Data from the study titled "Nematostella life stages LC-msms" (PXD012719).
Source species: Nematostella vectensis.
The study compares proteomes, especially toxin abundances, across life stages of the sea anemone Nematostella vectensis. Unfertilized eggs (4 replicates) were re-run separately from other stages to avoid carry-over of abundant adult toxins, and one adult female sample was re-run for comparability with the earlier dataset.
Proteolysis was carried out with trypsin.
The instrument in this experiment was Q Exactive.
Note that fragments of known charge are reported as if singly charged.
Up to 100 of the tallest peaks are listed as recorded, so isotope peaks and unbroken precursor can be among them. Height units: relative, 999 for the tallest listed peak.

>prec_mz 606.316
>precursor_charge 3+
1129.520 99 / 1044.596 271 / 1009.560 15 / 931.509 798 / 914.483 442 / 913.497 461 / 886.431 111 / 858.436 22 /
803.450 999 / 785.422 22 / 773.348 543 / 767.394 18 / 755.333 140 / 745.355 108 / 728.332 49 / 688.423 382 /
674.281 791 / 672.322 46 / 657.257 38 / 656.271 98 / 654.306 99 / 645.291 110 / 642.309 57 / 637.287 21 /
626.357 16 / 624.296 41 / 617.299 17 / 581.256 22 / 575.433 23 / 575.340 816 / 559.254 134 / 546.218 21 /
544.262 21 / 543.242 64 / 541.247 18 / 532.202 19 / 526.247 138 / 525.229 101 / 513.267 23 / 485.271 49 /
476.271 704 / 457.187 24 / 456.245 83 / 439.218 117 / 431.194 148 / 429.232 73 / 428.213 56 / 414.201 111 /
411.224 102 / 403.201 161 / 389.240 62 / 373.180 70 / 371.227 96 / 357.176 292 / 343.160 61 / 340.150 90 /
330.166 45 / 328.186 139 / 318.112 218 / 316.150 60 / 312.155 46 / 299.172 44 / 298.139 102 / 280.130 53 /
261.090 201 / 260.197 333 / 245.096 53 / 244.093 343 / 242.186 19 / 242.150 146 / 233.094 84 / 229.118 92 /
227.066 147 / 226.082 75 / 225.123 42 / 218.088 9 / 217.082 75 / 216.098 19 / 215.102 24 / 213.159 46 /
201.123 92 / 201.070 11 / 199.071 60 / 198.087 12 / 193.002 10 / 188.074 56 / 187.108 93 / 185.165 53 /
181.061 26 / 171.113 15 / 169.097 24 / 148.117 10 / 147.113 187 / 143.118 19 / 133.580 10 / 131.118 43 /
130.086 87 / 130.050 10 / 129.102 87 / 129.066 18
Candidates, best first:
1. MEGLQDVIQDIVSEIK (99%)
Formula: C78H133N19O28S; Monoisotopic mass: 1815.9288 Da; Matched intensity: 85%; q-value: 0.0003; Protein match: Vitellogenin (NEMVEDRAFT_v1g205229, A7S177); Position in protein: 768-783; Neutral mass: 1815.926 Da; Order taken from the database: M1-E2
Ions assigned:
* 129.102 = y1-18
* 130.086 = y1-17
* 143.118 = internal GL-28
* 147.113 = y1
* 148.117 = y1 isotope
* 169.097 = internal VS-18
* 171.113 = internal GL
* 185.165 = internal VI-28
* 187.108 = internal VS
* 199.071 = internal SE-18
* 201.123 = internal DI-28
* 213.159 = internal VI
* 215.102 = internal DV
* 216.098 = internal QD-28
* 217.082 = internal SE
* 229.118 = internal DI
* 233.094 = a2
* 242.150 = internal LQ
* 242.186 = y2-18
* 244.093 = internal QD
* 245.096 = internal QD isotope
* 260.197 = y2
* 261.090 = b2
* 298.139 = internal VSE-18
* 299.172 = internal GLQ
* 312.155 = internal SEI-18
* 316.150 = internal VSE
* 318.112 = b3
* 328.186 = internal DVI
* 330.166 = internal SEI
* 343.160 = internal QDV
* 357.176 = internal LQD
* 371.227 = y3-18
* 389.240 = y3
* 403.201 = a4
* 414.201 = internal GLQD
* 428.213 = internal EGLQ
* 429.232 = internal IVSE
* 431.194 = b4
* 456.245 = internal LQDV
* 476.271 = y4
* 541.247 = b5-18
* 559.254 = b5
* 575.340 = y5
* 656.271 = b6-18
* 657.257 = b6-17
* 674.281 = b6
* 688.423 = y6
* 745.355 = a7
* 755.333 = b7-18
* 773.348 = b7
* 803.450 = y7
* 858.436 = a8
* 886.431 = b8
* 913.497 = y8-18
* 914.483 = y8-17
* 931.509 = y8
* 1044.596 = y9
* 1129.520 = b10